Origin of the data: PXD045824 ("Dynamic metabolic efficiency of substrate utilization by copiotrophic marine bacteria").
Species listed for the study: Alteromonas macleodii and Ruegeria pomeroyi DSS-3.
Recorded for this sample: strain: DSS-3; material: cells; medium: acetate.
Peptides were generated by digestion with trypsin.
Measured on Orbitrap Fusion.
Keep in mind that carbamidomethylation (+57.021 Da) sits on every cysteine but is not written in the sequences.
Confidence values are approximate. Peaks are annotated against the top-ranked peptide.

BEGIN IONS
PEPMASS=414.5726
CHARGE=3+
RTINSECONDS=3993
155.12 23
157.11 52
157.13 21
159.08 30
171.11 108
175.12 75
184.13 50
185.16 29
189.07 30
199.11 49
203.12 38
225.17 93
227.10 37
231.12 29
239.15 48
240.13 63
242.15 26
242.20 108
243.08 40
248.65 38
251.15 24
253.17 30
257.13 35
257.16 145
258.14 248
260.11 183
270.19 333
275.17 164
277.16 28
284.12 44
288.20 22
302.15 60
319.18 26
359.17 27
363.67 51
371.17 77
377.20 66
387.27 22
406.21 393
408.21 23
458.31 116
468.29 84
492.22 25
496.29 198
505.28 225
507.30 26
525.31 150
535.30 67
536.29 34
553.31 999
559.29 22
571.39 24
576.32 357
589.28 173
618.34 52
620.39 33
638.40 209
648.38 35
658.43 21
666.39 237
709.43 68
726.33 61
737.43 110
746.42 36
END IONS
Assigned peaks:
171.11: int GL
175.12: b3-H2O++
184.13: b3++
199.11: int PE-CO
203.12: int VM-CO
227.10: int PE
231.12: int VM
240.13: b4-NH3++
242.15: int GLA
242.20: a2
248.65: b4++
253.17: b2-NH3
257.16: y2-H2O
258.14: y2-NH3
260.11: int MQ
270.19: b2
275.17: y2
277.16: b5++
284.12: int PEG
302.15: int AVM
359.17: int VMQ
406.21: y3
468.29: a4
496.29: b4
505.28: y4
525.31: a5
535.30: b5-H2O
553.31: b5
559.29: y5-NH3
576.32: y5
638.40: a6
648.38: b6-H2O
666.39: b6
709.43: a7
737.43: b7
746.42: y7
Ranking:
1. RIPEGLAVMQK, 0.99
Mods: none
Formula: C54H96N16O15S
Bond coverage: 8 of 10
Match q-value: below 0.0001
Taxon: Ruegeria pomeroyi
Neutral mass: 1240.696 Da